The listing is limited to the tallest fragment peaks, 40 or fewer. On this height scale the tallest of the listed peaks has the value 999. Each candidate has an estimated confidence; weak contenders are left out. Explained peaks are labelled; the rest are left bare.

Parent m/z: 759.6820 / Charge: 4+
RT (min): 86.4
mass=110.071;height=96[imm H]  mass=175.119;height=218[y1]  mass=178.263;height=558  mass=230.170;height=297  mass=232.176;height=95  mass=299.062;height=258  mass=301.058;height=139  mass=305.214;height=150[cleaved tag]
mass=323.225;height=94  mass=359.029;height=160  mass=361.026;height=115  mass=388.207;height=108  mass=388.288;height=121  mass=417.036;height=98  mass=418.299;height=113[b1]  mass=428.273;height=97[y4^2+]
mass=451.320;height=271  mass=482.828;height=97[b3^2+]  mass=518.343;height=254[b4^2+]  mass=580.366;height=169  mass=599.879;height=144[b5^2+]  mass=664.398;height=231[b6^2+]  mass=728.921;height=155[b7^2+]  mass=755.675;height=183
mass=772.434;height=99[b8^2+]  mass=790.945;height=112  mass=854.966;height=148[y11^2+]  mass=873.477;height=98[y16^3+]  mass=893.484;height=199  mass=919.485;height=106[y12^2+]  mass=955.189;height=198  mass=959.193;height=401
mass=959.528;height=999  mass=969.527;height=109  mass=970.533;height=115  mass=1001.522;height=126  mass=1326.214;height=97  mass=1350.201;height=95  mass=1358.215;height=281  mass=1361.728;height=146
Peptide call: [+304.2071]-LK[+304.2071]NAYEESLEH[+15.9949]LETFK[+304.2071]R
Probability: 70%
Observed mass: 3034.699 Da

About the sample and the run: Sample species: Mus musculus. Sample details: material: heart. The digesting enzyme was trypsin. Data were collected with HCD fragmentation on Orbitrap Fusion Lumos.